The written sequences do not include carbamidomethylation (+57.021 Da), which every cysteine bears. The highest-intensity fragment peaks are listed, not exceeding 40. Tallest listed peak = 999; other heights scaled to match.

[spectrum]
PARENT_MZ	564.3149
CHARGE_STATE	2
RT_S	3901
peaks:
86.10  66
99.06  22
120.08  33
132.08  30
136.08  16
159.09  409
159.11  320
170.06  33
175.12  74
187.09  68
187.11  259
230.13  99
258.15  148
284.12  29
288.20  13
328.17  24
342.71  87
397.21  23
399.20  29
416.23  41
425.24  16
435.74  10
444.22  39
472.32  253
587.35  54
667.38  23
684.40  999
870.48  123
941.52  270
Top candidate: SVAWPDALLR
Assignment confidence: very strong
Calculated monoisotopic mass: 1126.6135 Da
Precursor mass error: +1.6 ppm
Explained intensity: 90%
Bond coverage: 7 of 9
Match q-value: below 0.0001
Source protein: Heterokaryon incompatibility domain-containing protein (SMACR_08124, A0A8S8ZIJ3)
Residues: 380-389
Neutral mass: 1126.615 Da
Order taken from the database: S1-V2, A7-L8
Fragment assignments: y6 = 684.40 | immonium W = 159.09 | a2 = 159.11 | y8 = 941.52 | b2 = 187.11 | y4 = 472.32 | b3 = 258.15 | y7 = 870.48 | y6++ = 342.71 | y1 = 175.12 | immonium L/I = 86.10 | y5 = 587.35 | a4 = 416.23 | b4 = 444.22 | PDA internal = 284.12 | y6-NH3 = 667.38 | PDAL internal = 397.21 | y2 = 288.20 | y7++ = 435.74

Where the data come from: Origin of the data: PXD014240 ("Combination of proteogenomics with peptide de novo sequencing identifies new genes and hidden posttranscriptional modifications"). Sampled organism(s): Sordaria macrospora. Recorded for this sample: strain: R19027 (wild type); genotype: wild type; genome: PRJNA391581; material: mycelium; time: 7 days; medium: BMM liquid medium; method: trypsin digestion, pH 8. Protease: trypsin.